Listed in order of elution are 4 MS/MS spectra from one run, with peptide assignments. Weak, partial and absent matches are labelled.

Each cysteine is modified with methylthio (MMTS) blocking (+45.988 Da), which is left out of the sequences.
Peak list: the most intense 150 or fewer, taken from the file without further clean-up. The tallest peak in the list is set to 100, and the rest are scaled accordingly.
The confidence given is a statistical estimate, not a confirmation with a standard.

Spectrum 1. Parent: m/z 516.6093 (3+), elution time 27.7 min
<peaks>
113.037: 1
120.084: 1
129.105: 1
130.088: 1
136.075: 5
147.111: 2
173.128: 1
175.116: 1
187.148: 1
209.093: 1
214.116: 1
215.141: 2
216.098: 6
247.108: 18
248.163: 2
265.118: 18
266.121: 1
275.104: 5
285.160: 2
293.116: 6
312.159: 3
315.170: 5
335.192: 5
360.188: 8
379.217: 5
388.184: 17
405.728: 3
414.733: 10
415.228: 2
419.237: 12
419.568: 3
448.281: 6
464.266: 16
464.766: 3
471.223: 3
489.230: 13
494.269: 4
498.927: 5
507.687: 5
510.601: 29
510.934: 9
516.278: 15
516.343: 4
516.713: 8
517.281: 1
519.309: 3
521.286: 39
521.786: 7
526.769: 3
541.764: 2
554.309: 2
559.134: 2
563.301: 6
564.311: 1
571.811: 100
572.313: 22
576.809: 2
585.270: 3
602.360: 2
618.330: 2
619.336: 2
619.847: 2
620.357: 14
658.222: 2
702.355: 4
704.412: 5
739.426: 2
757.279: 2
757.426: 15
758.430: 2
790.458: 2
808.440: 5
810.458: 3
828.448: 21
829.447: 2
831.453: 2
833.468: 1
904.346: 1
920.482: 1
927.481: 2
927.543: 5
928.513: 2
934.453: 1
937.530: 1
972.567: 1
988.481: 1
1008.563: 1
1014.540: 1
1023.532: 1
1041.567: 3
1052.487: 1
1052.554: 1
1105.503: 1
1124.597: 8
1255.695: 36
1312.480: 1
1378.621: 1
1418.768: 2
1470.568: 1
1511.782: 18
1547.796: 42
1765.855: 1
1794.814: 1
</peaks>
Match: EYLTNVAHTALSTK
Match confidence: 99%
Not ruled out: -
Calculated mass: 1546.7991 Da; Precursor error: +4.5 ppm; Explained intensity: 78%; Bonds covered: 13 of 13; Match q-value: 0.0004; Protein's organism: Trypanosoma brucei; Neutral mass: 1546.806 Da; Residues the ladder does not order: none
Interpreted peaks:
| m/z | ion |
|---|---|
| 129.105 | y1-H2O |
| 130.088 | y1-NH3 |
| 136.075 | imm Y |
| 147.111 | y1 |
| 214.116 | int(NV) |
| 215.141 | int(LT) |
| 216.098 | int(TN) |
| 248.163 | y2 |
| 265.118 | a2 |
| 266.121 | a2 isotope |
| 275.104 | b2-H2O |
| 285.160 | int(NVA) |
| 293.116 | b2 |
| 315.170 | int(TNV) |
| 335.192 | y3 |
| 379.217 | y7^2 |
| 388.184 | b3-H2O |
| 405.728 | y8-H2O^2 |
| 414.733 | y8^2 |
| 415.228 | y8^2 isotope |
| 419.237 | y12^3 |
| 419.568 | y12^3 isotope |
| 448.281 | y4 |
| 464.266 | y9^2 |
| 464.766 | y9^2 isotope |
| 489.230 | b4-H2O |
| 510.601 | precursor-H2O^3 |
| 510.934 | precursor-H2O^3 isotope |
| 519.309 | y5 |
| 521.286 | y10^2 |
| 521.786 | y10^2 isotope |
| 541.764 | b10-H2O^2 |
| 563.301 | y11-NH3^2 |
| 571.811 | y11^2 |
| 572.313 | y11^2 isotope |
| 602.360 | y6-H2O |
| 619.336 | y12-H2O^2 |
| 619.847 | y12-NH3^2 |
| 620.357 | y6 |
| 702.355 | b6-H2O |
| 739.426 | y7-H2O |
| 757.426 | y7 |
| 758.430 | y7 isotope |
| 810.458 | y8-H2O |
| 828.448 | y8 |
| 829.447 | y8 isotope |
| 927.543 | y9 |
| 1023.532 | y10-H2O |
| 1041.567 | y10 |
| 1124.597 | y11-H2O |
| 1255.695 | y12 |
| 1418.768 | y13 |
| 1547.796 | precursor |

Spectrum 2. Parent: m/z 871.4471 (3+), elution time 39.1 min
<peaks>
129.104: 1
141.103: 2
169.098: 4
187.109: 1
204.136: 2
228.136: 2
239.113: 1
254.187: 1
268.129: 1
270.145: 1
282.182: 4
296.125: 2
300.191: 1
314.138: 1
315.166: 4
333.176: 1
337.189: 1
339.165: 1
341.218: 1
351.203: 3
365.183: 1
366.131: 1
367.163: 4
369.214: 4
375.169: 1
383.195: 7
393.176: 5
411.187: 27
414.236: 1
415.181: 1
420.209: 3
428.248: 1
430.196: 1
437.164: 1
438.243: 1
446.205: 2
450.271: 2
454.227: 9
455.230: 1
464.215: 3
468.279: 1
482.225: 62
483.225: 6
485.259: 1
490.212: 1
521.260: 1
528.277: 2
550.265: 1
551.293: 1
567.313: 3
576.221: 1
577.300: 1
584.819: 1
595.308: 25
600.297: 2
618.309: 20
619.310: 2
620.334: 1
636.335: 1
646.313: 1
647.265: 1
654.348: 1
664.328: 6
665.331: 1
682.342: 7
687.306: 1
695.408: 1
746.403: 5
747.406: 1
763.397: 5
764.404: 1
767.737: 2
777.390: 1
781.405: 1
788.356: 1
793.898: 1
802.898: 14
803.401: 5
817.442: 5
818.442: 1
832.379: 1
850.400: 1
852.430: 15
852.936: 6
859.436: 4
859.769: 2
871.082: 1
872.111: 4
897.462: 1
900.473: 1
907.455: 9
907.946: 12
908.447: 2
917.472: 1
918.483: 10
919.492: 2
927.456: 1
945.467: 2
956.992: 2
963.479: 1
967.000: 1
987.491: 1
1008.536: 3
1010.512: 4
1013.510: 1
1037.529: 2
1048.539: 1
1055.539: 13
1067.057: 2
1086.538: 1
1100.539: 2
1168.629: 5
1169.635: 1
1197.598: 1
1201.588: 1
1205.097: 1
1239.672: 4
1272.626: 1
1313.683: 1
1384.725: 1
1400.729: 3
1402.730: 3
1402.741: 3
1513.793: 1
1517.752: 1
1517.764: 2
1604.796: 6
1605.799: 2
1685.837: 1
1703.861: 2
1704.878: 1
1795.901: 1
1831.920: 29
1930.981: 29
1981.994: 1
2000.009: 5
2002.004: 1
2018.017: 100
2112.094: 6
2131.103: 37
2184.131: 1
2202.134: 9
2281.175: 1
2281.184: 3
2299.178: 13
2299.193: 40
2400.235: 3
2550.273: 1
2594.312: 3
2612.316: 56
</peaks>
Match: [-17.0265]-QTTPALSVQVSDYALHTAKPTSEGK
Match confidence: 99%
Not ruled out: -
Calculated mass: 2611.3130 Da; Precursor error: +2.5 ppm; Explained intensity: 88%; Bonds covered: 22 of 24; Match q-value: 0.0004; Protein's organism: Trypanosoma brucei; Neutral mass: 2611.319 Da; Residues the ladder does not order: Q1-T2, G24-K25
Interpreted peaks:
| m/z | ion |
|---|---|
| 129.104 | y1-H2O |
| 141.103 | int(PA-CO) |
| 169.098 | int(PA) |
| 187.109 | y2-NH3 |
| 204.136 | y2 |
| 228.136 | int(VQ) |
| 239.113 | int(HT) |
| 270.145 | int(TPA) |
| 282.182 | int(PAL) |
| 296.125 | b3-H2O |
| 300.191 | int(LSV) |
| 314.138 | b3 |
| 315.166 | y3-H2O |
| 333.176 | y3 |
| 366.131 | int(SDY) |
| 369.214 | int(PALS) |
| 383.195 | a4 |
| 393.176 | b4-H2O |
| 411.187 | b4 |
| 414.236 | int(SVQV) |
| 415.181 | int(PTSE) |
| 420.209 | y4 |
| 428.248 | int(LSVQ) |
| 430.196 | int(QVSD) |
| 437.164 | int(SDYA) |
| 438.243 | int(HTAK) |
| 454.227 | a5 |
| 455.230 | a5 isotope |
| 464.215 | b5-H2O |
| 468.279 | int(PALSV) |
| 482.225 | b5 |
| 483.225 | b5 isotope |
| 521.260 | y5 |
| 528.277 | y10^2 |
| 567.313 | a6 |
| 577.300 | b6-H2O |
| 584.819 | y11^2 |
| 595.308 | b6 |
| 600.297 | y6-H2O |
| 618.309 | y6 |
| 619.310 | y6 isotope |
| 620.334 | y12^2 |
| 654.348 | a7 |
| 664.328 | b7-H2O |
| 665.331 | b7-H2O isotope |
| 682.342 | b7 |
| 746.403 | y7 |
| 747.406 | y7 isotope |
| 763.397 | b8-H2O |
| 764.404 | b8-H2O isotope |
| 781.405 | b8 |
| 793.898 | y15-H2O^2 |
| 802.898 | y15^2 |
| 803.401 | y15^2 isotope |
| 817.442 | y8 |
| 818.442 | y8 isotope |
| 852.430 | y16^2 |
| 852.936 | y16^2 isotope |
| 900.473 | y9-H2O |
| 907.455 | y17-H2O^2 |
| 907.946 | y17-NH3^2 |
| 908.447 | y17-NH3^2 isotope |
| 918.483 | y9 |
| 919.492 | y9 isotope |
| 956.992 | y18-H2O^2 |
| 1008.536 | b10 |
| 1037.529 | y10-H2O |
| 1055.539 | y10 |
| 1168.629 | y11 |
| 1169.635 | y11 isotope |
| 1205.097 | b23^2 |
| 1239.672 | y12 |
| 1384.725 | y13-H2O |
| 1402.730 | y13 |
| 1517.764 | y14 |
| 1604.796 | y15 |
| 1605.799 | y15 isotope |
| 1685.837 | y16-H2O |
| 1703.861 | y16 |
| 1704.878 | y16 isotope |
| 1795.901 | b17 |
| 1831.920 | y17 |
| 1930.981 | y18 |
| 2000.009 | y19-H2O |
| 2018.017 | y19 |
| 2131.103 | y20 |
| 2184.131 | y21-H2O |
| 2202.134 | y21 |
| 2281.184 | y22-H2O |
| 2299.193 | y22 |
| 2400.235 | y23 |
| 2612.316 | precursor |

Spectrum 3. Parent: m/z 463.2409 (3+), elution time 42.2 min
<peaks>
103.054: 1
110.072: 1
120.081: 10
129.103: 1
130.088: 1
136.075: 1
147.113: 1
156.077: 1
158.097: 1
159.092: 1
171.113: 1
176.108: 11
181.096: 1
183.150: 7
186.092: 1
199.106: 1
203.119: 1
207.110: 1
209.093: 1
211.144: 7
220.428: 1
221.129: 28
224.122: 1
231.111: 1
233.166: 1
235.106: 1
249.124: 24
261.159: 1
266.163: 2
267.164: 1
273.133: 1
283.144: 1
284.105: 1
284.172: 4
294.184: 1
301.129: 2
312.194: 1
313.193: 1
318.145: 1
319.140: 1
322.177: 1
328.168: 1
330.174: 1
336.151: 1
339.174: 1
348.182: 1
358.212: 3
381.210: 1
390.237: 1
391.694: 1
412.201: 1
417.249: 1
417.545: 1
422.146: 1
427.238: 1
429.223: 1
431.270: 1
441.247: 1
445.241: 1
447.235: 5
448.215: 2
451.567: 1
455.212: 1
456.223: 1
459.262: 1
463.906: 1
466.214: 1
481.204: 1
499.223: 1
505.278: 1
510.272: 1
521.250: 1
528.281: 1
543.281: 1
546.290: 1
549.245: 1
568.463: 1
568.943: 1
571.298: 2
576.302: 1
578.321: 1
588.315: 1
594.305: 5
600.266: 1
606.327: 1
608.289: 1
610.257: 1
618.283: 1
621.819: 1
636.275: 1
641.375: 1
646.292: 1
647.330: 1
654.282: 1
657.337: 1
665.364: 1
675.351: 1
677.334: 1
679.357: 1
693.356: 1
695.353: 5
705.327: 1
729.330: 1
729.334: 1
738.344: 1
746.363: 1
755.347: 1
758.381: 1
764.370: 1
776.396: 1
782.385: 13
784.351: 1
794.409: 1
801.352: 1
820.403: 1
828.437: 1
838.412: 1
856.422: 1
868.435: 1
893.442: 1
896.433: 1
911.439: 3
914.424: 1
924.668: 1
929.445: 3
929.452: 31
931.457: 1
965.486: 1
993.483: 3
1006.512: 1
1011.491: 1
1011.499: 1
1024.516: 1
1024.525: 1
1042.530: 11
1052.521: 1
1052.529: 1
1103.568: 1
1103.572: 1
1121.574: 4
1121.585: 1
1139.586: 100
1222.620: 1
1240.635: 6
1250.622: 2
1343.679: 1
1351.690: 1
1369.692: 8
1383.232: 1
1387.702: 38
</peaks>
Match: FTPLFSTFYHK
Match confidence: 99%
Not ruled out: -
Calculated mass: 1386.6972 Da; Precursor error: +2.6 ppm; Explained intensity: 84%; Bonds covered: 10 of 10; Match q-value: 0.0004; Protein's organism: Trypanosoma brucei; Neutral mass: 1386.701 Da; Residues the ladder does not order: none
Interpreted peaks:
| m/z | ion |
|---|---|
| 110.072 | imm H |
| 120.081 | imm F |
| 129.103 | y1-H2O |
| 130.088 | y1-NH3 |
| 136.075 | imm Y |
| 147.113 | y1 |
| 171.113 | int(TP-CO) |
| 181.096 | int(TP-H2O) |
| 183.150 | int(PL-CO) |
| 199.106 | int(TP) |
| 207.110 | int(FS-CO) |
| 211.144 | int(PL) |
| 221.129 | a2 |
| 224.122 | y3^2 |
| 231.111 | b2-H2O |
| 233.166 | int(LF-CO) |
| 235.106 | int(FS) |
| 249.124 | b2 |
| 261.159 | int(LF) |
| 266.163 | y2-H2O |
| 267.164 | y2-H2O isotope |
| 273.133 | int(YH-CO) |
| 284.172 | y2 |
| 294.184 | int(TPL-H2O) |
| 301.129 | int(YH) |
| 312.194 | int(TPL) |
| 318.145 | int(FST-H2O) |
| 328.168 | b3-H2O |
| 336.151 | int(FST) |
| 339.174 | y5-H2O^2 |
| 348.182 | y5^2 |
| 358.212 | int(PLF) |
| 391.694 | y6^2 |
| 429.223 | y3-H2O |
| 431.270 | a4 |
| 441.247 | b4-H2O |
| 445.241 | int(PLFS) |
| 447.235 | y3 |
| 456.223 | y7-H2O^2 |
| 459.262 | b4 |
| 499.223 | int(STFY) |
| 546.290 | int(PLFST) |
| 549.245 | int(TFYH) |
| 576.302 | y4-H2O |
| 588.315 | b5-H2O |
| 594.305 | y4 |
| 606.327 | b5 |
| 665.364 | a6 |
| 675.351 | b6-H2O |
| 693.356 | b6 |
| 695.353 | y5 |
| 764.370 | y6-H2O |
| 776.396 | b7-H2O |
| 782.385 | y6 |
| 794.409 | b7 |
| 911.439 | y7-H2O |
| 929.452 | y7 |
| 1024.525 | y8-H2O |
| 1042.530 | y8 |
| 1121.574 | y9-H2O |
| 1139.586 | y9 |
| 1222.620 | y10-H2O |
| 1240.635 | y10 |
| 1387.702 | precursor |

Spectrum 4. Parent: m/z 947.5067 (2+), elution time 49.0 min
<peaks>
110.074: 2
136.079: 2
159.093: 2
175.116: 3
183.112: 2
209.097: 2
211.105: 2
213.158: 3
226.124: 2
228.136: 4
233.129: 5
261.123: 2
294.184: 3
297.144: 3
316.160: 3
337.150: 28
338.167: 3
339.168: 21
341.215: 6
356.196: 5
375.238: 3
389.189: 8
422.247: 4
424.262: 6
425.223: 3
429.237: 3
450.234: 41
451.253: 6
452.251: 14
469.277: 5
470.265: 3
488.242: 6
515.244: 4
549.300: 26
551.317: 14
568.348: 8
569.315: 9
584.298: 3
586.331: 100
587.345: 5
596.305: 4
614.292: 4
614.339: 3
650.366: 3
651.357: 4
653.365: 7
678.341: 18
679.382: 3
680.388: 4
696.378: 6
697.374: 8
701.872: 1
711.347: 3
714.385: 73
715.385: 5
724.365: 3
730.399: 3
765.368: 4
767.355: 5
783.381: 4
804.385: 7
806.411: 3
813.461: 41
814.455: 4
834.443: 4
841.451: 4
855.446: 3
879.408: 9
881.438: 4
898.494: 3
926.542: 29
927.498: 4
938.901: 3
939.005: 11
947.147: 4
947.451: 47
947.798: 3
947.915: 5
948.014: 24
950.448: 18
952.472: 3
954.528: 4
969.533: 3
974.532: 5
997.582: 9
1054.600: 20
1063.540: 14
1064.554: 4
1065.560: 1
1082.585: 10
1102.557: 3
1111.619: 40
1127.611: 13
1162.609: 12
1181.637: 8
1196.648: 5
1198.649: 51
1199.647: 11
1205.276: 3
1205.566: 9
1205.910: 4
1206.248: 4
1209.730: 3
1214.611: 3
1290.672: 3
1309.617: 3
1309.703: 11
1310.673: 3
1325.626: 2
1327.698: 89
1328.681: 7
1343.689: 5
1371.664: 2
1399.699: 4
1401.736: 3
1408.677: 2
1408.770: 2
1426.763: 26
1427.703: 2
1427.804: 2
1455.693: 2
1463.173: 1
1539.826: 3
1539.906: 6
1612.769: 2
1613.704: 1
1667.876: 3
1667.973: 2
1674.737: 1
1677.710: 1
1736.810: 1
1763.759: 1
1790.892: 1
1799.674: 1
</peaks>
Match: unassigned
Neutral mass: 1892.999 Da

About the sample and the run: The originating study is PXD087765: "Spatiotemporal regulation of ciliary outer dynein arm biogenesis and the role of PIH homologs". Organism of origin: Trypanosoma brucei. The study examines how PIH proteins, acting as cytoplasmic assembly factors, contribute to outer dynein arm assembly in Trypanosoma brucei. Proximity labelling (BioID) of four PIH proteins was performed, and cytosolic outer dynein arm complexes were pulled down via YFP-tagged intermediate chain IC1 from wild-type and PIH1D1 RNAi-depleted cells (72 h induction) to identify interactors. Conditions of this sample: genotype: PIH1D1 RNAi knockdown. The peptides result from digestion with trypsin. Mass spectrometer used: TripleTOF 5600.